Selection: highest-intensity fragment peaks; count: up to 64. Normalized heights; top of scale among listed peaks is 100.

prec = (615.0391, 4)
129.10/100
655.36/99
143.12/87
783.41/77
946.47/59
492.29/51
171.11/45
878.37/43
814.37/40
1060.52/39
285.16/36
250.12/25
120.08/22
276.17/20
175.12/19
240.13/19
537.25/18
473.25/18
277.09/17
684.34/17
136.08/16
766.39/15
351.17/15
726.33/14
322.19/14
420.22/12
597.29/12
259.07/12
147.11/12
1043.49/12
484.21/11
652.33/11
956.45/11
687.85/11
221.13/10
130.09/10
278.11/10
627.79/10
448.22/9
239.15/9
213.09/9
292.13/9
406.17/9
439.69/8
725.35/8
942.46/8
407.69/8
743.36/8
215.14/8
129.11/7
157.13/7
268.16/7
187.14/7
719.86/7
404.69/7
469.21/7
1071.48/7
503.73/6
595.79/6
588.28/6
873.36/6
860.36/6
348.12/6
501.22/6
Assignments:
y1 +K 147.11
y3 +GM[Oxidation] 351.17
y4 +W 537.25
y7 +PED 878.37
y7(2+) 439.69
y8(2+) +K 503.73
y10(2+) +TF 627.79
y11(2+) +L 684.34
y12(2+) +A 719.86
b4 501.22
b6 +LE 743.36
b12(2+) 726.33
y1-18 129.10
y1-17 130.09
y4-64 473.25
y5-64 588.28
y7-64 814.37
y7-18 860.36
y7-64(2+) 407.69
y10-64(2+) 595.79
y11-64(2+) 652.33
y12-64(2+) 687.85
b2-18 239.15
b2-17 240.13
b2-18(2+) 120.08
b4-17 484.21
b5-17 597.29
b6-18 725.35
b7-17 873.36
internal M[Oxidation]EA 348.12
Assignment: QKEDLEM[Oxidation]EALTFKPEDWGM[Oxidation]K
Reliability: 99%
Chemical formula: C107H165N25O37S2 | Calculated mass: 2456.1240 Da | Explained intensity: 38% | Backbone bonds with an ion: 10 of 19 | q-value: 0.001 | Measured neutral mass: 2456.127 Da | Residues the ladder does not order: Q1-D4, L5-E6, M7-E8, T11-F12, P14-D16, G18-M19

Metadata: The enzyme used for digestion was trypsin. These are HCD spectra acquired on Q Exactive.